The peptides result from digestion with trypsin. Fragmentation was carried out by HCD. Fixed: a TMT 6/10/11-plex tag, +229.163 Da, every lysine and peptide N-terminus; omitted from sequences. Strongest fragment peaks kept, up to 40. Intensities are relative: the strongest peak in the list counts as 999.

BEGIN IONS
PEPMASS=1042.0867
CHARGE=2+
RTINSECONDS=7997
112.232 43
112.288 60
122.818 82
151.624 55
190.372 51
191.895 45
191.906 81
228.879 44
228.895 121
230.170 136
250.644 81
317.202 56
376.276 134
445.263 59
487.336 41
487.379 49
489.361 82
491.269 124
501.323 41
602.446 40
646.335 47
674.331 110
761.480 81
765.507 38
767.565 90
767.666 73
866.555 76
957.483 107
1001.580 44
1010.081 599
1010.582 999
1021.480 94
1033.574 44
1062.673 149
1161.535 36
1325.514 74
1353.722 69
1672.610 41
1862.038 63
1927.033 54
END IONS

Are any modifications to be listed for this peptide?
Yes. To report: oxidation on M6.

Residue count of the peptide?
Residues: 15.

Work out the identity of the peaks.
376.276 (y1+ +K), 489.361 (y2+ +L), 602.446 (y3+ +L), 765.507 (y4+ +Y), 866.555 (y5+ +T), 1062.673 (y7+ +PV), 317.202 (b1+ +S), 445.263 (b2+ +Q), 674.331 (b5+ +GGD), 1021.480 (b8+ +M(+15.99)SL), 957.483 (b8-CH4SO+), 646.335 (a5+), 1010.081 (precursor-CH4SO++), 1033.574 (precursor-NH3++), 230.170 (intact tag), 1010.582 (precursor-CH4SO++ 13C)

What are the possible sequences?
SQGGDM(+15.99)SLPVTYLLK (99%)